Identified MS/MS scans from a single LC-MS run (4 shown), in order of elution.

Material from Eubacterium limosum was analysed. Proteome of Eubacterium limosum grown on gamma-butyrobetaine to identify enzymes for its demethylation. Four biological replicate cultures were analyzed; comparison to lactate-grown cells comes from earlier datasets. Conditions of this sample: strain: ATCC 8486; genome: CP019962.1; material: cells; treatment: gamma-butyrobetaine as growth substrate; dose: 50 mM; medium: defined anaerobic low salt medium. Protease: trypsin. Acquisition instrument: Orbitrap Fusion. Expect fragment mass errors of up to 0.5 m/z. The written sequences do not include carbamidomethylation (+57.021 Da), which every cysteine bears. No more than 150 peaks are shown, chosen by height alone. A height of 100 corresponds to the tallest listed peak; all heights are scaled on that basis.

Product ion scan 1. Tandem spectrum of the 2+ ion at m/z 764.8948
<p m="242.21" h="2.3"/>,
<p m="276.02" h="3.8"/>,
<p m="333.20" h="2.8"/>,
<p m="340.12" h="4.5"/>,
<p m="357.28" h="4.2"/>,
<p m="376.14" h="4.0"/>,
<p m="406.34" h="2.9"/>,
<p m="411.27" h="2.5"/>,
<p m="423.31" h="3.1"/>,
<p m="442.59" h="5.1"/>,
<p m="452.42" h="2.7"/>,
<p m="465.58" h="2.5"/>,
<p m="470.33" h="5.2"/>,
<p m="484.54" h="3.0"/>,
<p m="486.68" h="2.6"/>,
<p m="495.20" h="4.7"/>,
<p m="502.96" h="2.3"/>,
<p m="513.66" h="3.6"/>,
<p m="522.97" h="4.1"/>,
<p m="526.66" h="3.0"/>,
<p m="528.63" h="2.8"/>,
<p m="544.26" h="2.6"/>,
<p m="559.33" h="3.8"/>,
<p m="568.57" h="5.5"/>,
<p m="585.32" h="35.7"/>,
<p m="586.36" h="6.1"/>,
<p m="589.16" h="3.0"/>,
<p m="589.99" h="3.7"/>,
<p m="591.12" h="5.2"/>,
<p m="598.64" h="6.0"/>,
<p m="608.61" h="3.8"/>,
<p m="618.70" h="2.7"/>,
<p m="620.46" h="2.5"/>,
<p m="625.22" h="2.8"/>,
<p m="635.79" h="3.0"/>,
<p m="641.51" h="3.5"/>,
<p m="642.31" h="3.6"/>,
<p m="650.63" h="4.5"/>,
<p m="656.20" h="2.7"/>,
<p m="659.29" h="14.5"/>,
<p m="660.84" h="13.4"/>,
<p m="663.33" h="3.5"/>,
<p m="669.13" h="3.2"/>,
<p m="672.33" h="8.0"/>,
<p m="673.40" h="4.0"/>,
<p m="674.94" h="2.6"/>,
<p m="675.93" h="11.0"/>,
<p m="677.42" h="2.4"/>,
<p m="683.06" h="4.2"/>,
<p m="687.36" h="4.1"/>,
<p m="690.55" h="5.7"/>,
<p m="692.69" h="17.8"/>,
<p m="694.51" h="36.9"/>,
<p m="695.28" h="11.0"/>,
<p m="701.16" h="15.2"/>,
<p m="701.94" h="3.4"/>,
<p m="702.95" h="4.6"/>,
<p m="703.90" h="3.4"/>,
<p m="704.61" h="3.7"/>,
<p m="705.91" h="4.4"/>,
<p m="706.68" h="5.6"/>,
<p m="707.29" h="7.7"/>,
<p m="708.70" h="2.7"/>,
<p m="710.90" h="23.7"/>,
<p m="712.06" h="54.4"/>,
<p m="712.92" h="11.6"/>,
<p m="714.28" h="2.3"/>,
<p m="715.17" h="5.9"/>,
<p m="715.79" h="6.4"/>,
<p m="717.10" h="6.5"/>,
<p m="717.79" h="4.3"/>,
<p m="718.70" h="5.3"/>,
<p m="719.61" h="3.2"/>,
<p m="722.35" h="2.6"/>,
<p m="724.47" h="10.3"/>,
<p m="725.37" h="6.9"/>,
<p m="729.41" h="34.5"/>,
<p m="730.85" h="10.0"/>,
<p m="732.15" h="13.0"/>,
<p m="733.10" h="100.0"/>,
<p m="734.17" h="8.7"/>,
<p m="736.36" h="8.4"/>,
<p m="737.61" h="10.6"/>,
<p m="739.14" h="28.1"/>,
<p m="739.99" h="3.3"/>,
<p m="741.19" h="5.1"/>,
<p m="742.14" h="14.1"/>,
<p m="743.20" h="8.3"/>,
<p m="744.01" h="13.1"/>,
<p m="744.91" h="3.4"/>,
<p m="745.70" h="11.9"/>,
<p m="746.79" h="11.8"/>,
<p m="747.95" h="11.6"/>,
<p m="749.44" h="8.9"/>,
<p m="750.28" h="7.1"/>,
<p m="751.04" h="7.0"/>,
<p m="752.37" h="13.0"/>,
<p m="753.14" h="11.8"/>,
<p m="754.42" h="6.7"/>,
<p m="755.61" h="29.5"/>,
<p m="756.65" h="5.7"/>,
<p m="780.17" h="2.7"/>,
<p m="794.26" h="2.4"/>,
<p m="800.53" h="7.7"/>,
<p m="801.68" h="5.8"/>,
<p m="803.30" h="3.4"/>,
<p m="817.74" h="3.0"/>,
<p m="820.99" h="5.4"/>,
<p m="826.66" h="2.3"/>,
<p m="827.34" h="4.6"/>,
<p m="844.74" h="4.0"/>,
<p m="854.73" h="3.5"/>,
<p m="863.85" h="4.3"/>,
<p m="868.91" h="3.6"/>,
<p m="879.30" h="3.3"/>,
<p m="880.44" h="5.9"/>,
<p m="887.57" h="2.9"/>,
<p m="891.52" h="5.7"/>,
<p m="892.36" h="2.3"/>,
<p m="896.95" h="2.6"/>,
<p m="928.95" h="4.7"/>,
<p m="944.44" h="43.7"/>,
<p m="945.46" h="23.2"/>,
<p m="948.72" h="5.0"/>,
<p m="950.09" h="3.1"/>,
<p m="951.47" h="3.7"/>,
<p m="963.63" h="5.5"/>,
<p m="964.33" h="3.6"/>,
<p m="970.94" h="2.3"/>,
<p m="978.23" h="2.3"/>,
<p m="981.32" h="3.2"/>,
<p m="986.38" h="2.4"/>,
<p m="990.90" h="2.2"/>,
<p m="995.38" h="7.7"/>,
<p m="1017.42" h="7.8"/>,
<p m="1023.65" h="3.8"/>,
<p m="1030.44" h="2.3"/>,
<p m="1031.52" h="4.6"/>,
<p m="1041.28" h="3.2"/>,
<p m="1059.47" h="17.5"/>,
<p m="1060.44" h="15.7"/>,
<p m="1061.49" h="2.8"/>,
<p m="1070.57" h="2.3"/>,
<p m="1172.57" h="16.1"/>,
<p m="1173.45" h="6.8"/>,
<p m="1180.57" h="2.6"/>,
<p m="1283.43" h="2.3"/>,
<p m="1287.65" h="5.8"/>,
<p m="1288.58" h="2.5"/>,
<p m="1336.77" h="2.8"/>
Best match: KLDIN(+0.98)GSPM(+15.99)NPVAR
Probability: 0.99
Intensity explained: 19%
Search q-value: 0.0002
Precursor neutral mass: 1527.775 Da
Fragment ions:
* 944.44 = y(9)+
* 1059.47 = y(10)+
* 1172.57 = y(11)+
* 1287.65 = y(12)+
* 701.16 = y(13)++
* 242.21 = b(2)+
* 357.28 = b(3)+
* 470.33 = b(4)+
* 585.32 = b(5)+
* 642.31 = b(6)+
* 729.41 = b(7)+
* 340.12 = b(3)-NH3+
* 625.22 = b(6)-NH3+
* 586.36 = b(5)+ isotope
* 945.46 = y(9)+ isotope
* 1173.45 = y(11)+ isotope
* 1288.58 = y(12)+ isotope

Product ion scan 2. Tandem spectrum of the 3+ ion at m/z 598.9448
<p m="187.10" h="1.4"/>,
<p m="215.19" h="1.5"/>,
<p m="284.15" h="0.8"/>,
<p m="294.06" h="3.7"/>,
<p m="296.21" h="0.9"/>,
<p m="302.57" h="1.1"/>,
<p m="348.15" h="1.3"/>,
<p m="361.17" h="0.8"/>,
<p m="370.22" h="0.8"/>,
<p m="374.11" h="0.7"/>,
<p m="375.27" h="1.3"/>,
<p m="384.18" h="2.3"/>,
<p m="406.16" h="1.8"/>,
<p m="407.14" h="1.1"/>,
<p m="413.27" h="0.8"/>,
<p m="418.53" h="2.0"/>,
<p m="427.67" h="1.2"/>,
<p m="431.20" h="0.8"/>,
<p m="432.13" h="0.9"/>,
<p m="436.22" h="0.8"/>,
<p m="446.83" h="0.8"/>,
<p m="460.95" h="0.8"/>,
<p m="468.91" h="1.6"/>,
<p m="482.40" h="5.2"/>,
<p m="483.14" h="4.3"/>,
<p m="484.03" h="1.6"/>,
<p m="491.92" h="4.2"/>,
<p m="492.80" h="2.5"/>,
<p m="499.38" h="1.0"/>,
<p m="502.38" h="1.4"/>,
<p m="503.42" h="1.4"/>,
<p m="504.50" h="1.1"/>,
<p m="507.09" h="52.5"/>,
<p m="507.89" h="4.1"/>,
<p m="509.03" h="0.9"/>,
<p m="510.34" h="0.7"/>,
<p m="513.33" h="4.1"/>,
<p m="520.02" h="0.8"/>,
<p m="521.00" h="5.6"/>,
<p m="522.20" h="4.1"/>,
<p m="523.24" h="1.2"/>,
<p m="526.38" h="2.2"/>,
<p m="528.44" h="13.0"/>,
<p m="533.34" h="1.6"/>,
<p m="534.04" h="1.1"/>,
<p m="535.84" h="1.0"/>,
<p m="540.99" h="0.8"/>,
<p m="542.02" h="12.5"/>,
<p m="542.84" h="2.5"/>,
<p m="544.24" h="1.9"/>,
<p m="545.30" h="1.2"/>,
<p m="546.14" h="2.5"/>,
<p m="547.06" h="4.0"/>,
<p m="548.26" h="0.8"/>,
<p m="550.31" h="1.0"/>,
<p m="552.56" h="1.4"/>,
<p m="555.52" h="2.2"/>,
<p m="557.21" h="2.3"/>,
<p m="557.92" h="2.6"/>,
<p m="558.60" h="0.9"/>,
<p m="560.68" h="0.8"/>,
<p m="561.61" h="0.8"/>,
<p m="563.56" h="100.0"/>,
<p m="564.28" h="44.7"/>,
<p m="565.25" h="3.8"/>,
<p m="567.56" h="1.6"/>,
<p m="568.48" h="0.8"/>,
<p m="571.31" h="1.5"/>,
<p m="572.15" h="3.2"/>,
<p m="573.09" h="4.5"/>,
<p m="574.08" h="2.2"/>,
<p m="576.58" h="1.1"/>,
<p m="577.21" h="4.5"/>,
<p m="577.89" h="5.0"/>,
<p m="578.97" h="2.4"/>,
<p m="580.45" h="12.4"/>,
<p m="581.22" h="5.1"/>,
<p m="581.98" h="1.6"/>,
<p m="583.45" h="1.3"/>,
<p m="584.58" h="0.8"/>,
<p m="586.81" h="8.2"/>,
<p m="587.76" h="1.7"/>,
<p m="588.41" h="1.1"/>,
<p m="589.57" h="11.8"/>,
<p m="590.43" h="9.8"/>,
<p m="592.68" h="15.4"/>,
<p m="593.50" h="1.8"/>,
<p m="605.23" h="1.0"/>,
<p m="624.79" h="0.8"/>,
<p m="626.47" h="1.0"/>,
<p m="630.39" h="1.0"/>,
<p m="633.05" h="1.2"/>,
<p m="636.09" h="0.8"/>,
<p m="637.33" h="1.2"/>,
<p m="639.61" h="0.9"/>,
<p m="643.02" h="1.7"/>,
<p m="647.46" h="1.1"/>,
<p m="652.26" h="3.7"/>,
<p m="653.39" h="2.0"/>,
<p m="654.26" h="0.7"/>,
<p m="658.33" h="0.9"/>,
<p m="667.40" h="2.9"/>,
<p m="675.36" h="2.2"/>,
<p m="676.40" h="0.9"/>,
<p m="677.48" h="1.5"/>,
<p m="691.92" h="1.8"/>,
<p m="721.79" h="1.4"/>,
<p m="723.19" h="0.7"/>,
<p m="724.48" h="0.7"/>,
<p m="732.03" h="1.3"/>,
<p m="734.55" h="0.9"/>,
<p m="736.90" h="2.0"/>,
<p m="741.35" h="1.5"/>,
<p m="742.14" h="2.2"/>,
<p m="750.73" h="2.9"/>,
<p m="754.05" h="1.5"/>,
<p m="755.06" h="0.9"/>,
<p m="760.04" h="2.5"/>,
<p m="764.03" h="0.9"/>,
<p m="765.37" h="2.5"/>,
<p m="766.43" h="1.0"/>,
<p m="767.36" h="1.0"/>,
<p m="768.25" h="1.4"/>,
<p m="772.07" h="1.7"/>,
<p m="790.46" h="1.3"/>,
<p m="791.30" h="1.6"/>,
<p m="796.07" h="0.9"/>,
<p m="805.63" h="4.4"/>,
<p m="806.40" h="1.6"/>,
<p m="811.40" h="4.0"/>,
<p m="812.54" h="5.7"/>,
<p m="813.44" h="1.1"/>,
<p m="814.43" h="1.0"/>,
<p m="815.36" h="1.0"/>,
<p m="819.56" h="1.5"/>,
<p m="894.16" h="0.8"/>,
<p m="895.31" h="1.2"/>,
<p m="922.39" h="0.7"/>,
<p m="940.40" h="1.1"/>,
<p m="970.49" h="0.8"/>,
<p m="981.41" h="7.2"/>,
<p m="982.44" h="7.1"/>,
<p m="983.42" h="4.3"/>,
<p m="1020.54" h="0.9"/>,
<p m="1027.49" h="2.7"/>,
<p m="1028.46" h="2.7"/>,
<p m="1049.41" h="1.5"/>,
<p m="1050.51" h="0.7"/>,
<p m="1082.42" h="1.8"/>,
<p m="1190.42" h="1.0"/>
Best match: HLDHTYSEGSPFEFK as its M+1 isotope
Probability: 0.99
Intensity explained: 17%
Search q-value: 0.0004
Precursor neutral mass: 1793.813 Da (M+1 peak)
Fragment ions:
* 294.06 = y(2)+
* 667.40 = y(5)+
* 811.40 = y(7)+
* 1027.49 = y(9)+
* 384.18 = b(6)++
* 521.00 = b(9)++
* 564.28 = b(10)++
* 750.73 = b(13)++
* 586.81 = y(10)-H2O++
* 592.68 = p-H2O+++

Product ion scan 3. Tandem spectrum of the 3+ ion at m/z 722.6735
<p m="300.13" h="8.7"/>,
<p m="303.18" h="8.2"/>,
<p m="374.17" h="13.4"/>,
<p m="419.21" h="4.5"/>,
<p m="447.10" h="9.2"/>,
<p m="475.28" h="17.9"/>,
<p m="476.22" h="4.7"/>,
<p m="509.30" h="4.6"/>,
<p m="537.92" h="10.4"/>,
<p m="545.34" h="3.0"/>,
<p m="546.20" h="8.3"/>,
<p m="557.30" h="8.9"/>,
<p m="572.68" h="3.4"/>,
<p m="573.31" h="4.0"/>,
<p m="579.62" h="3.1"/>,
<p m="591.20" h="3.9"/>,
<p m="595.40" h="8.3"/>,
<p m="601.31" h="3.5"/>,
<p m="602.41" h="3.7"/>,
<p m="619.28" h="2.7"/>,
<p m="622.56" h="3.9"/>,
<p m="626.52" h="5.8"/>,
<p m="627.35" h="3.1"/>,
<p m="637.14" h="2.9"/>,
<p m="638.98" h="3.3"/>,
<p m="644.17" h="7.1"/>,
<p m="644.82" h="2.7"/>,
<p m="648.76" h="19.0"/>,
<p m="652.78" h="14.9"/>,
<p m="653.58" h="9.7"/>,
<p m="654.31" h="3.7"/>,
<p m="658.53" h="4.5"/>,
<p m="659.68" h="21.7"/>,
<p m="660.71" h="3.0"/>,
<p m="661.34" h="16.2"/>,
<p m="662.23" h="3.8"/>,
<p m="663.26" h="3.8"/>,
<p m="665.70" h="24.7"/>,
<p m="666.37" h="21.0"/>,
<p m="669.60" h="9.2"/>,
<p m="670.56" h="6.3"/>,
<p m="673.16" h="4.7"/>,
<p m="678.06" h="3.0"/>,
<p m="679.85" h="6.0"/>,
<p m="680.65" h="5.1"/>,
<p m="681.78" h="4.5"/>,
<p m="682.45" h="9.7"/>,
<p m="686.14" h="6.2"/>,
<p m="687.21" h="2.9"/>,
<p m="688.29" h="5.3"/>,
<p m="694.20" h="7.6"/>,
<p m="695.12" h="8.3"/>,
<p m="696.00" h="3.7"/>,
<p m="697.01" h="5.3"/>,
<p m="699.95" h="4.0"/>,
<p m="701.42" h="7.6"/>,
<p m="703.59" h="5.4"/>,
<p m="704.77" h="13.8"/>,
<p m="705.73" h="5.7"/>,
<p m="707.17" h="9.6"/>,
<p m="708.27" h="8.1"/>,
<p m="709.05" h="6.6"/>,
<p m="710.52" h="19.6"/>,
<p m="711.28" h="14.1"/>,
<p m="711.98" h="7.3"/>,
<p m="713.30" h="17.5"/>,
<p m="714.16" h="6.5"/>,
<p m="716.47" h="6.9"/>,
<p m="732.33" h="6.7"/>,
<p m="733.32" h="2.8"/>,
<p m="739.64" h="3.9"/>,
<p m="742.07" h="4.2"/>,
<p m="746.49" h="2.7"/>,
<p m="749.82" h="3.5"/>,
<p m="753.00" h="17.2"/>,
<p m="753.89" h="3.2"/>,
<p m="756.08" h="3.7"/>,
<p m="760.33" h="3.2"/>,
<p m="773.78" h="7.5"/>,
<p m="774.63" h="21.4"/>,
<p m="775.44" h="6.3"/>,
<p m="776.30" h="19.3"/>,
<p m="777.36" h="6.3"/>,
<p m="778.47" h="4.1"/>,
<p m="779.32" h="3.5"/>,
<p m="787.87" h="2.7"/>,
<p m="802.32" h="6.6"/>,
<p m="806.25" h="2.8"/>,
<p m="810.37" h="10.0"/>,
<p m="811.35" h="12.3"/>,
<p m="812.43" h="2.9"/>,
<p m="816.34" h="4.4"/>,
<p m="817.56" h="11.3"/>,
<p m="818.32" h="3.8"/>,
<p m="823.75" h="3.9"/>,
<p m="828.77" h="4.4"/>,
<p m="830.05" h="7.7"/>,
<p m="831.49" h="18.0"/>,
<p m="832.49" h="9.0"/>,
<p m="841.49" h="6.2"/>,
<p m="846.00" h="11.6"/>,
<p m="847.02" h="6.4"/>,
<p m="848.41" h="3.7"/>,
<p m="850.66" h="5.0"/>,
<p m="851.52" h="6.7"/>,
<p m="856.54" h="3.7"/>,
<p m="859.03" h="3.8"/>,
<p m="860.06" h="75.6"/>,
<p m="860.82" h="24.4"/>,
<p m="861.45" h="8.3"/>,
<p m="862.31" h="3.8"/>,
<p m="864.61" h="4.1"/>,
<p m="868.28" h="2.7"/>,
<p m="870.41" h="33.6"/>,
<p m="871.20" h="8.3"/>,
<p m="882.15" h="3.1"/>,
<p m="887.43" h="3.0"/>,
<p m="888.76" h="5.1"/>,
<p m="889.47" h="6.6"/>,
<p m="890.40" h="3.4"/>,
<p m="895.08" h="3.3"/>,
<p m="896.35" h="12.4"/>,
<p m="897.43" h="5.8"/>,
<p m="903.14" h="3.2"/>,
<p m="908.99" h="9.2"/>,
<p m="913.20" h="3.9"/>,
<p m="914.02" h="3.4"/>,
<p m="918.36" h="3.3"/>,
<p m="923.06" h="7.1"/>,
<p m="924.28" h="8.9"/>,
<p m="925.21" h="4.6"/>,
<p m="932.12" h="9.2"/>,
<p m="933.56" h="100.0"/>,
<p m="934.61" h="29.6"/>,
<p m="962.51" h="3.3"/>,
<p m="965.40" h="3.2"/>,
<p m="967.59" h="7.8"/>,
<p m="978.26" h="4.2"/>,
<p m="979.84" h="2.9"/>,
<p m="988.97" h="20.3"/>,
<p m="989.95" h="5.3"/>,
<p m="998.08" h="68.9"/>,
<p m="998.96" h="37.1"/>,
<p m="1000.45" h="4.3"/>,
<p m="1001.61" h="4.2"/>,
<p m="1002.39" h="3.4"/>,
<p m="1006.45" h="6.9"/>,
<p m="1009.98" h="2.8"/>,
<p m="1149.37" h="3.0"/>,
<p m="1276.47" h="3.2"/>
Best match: GIEFGDLEDDGKLDDATAAGR as its M+1 isotope
Probability: 0.99
Intensity explained: 37%
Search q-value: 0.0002
From protein: 4Fe-4S dicluster domain-containing protein (B2M23_19320, A0AAC9W4A8)
Species: Eubacterium limosum
Precursor neutral mass: 2164.999 Da (M+1 peak)
Fragment ions:
* 303.18 = y(3)+
* 374.17 = y(4)+
* 475.28 = y(5)+
* 661.34 = y(7)+
* 776.30 = y(8)+
* 889.47 = y(9)+
* 537.92 = y(11)++
* 595.40 = y(12)++
* 652.78 = y(13)++
* 831.49 = y(16)++
* 860.06 = y(17)++
* 933.56 = y(18)++
* 998.08 = y(19)++
* 300.13 = b(3)+
* 447.10 = b(4)+
* 619.28 = b(6)+
* 732.33 = b(7)+
* 861.45 = b(8)+
* 1276.47 = b(12)+
* 753.00 = b(14)++
* 810.37 = b(15)++
* 846.00 = b(16)++
* 896.35 = b(17)++
* 932.12 = b(18)++
* 546.20 = y(6)+ or b(10)++
* 476.22 = y(5)+ isotope
* 662.23 = y(7)+ isotope
* 733.32 = b(7)+ isotope
* 777.36 = y(8)+ isotope
* 862.31 = b(8)+ isotope
* 890.40 = y(9)+ isotope

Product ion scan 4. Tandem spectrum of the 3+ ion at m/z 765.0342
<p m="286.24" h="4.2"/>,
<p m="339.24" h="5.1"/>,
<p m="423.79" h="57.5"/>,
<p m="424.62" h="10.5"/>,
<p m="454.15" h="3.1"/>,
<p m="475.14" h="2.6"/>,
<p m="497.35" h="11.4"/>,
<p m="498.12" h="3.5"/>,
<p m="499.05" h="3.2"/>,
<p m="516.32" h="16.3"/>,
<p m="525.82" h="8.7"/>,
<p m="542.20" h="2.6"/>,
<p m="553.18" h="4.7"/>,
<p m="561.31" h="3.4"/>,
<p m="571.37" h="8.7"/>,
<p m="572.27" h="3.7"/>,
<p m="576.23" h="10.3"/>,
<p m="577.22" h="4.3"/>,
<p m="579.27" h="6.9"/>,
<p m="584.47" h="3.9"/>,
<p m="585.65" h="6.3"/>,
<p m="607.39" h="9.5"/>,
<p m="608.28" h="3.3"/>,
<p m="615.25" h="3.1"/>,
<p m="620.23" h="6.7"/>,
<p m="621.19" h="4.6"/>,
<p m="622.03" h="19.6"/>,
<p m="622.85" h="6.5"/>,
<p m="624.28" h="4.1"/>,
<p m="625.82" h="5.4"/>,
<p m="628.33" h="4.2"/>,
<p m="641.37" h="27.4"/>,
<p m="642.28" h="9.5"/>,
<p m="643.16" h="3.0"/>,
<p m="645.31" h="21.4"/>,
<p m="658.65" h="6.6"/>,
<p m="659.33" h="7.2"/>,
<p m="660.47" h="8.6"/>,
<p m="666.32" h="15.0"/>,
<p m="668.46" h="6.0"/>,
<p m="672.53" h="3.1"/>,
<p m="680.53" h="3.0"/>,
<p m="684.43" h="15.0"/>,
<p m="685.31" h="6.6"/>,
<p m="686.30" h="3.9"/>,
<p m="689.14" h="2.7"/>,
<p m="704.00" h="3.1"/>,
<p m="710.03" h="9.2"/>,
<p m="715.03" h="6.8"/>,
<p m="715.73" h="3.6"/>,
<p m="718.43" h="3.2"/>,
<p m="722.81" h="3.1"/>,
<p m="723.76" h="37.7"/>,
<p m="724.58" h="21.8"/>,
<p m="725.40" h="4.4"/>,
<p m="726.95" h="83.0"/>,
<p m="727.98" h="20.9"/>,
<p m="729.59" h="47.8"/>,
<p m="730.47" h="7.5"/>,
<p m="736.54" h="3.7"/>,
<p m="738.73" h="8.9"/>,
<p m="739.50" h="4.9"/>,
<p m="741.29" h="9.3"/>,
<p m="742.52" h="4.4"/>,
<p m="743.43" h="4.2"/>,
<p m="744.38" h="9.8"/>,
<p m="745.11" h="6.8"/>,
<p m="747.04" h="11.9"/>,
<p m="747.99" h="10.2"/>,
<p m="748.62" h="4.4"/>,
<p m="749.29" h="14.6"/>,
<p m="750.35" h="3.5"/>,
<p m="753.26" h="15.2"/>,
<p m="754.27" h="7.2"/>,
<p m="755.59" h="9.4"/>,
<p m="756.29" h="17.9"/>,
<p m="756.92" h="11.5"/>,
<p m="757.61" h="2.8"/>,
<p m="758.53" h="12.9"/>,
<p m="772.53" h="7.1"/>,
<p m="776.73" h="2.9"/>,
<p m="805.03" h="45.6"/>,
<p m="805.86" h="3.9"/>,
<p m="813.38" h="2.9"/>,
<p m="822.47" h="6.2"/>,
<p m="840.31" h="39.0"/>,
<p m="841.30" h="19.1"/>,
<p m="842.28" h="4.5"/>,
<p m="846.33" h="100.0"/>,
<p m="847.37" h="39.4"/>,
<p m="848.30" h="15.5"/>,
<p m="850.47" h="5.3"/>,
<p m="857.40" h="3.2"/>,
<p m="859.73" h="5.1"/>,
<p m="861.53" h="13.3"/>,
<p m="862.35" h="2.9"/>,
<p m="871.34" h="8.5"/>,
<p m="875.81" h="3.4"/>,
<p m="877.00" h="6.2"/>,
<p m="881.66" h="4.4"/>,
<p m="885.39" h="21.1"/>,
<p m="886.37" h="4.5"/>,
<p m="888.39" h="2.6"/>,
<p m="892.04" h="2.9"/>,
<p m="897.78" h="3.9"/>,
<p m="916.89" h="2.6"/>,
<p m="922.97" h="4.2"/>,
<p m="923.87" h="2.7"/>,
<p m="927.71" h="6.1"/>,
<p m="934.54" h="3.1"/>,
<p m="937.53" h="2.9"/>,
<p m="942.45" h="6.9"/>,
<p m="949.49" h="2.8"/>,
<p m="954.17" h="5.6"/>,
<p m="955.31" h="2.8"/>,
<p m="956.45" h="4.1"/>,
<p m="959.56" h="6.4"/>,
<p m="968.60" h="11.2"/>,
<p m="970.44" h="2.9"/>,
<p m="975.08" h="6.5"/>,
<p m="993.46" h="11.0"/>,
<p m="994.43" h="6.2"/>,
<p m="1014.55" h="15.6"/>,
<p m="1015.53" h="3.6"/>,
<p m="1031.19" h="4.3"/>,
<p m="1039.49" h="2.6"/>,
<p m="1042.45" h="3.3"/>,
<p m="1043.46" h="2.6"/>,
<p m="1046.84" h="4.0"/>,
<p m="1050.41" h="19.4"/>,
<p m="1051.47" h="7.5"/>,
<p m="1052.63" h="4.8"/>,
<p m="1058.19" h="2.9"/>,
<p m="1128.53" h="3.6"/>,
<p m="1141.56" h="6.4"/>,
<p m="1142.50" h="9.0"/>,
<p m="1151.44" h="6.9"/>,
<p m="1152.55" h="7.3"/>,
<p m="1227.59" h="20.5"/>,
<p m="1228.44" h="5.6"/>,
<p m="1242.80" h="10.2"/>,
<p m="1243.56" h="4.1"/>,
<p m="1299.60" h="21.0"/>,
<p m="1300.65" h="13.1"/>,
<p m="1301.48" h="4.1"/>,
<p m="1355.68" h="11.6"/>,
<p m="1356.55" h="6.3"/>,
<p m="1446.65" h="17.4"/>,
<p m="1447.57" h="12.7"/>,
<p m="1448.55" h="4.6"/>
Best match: EAGVDVIGVSDVTGFPECLDGR as its M+1 isotope
Probability: 0.99
Intensity explained: 49%
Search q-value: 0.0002
Precursor neutral mass: 2292.081 Da (M+1 peak)
Fragment ions:
* 620.23 = y(5)+
* 749.29 = y(6)+
* 846.33 = y(7)+
* 423.79 = y(7)++
* 993.46 = y(8)+
* 497.35 = y(8)++
* 1050.41 = y(9)+
* 525.82 = y(9)++
* 1151.44 = y(10)+
* 576.23 = y(10)++
* 726.95 = y(13)++
* 805.03 = y(15)++
* 861.53 = y(16)++
* 968.60 = y(18)++
* 684.43 = b(7)+
* 741.29 = b(8)+
* 840.31 = b(9)+
* 1042.45 = b(11)+
* 1141.56 = b(12)+
* 622.03 = b(13)++
* 1299.60 = b(14)+
* 1446.65 = b(15)+
* 723.76 = b(15)++
* 454.15 = b(5)-H2O+
* 553.18 = b(6)-H2O+
* 666.32 = b(7)-H2O+
* 641.37 = b(14)-H2O++
* 571.37 = b(12)++ or b(6)+
* 685.31 = b(7)+ isotope
* 750.35 = y(6)+ isotope
* 841.30 = b(9)+ isotope
* 847.37 = y(7)+ isotope
* 994.43 = y(8)+ isotope
* 1043.46 = b(11)+ isotope
* 1051.47 = y(9)+ isotope
* 1300.65 = b(14)+ isotope
* 1447.57 = b(15)+ isotope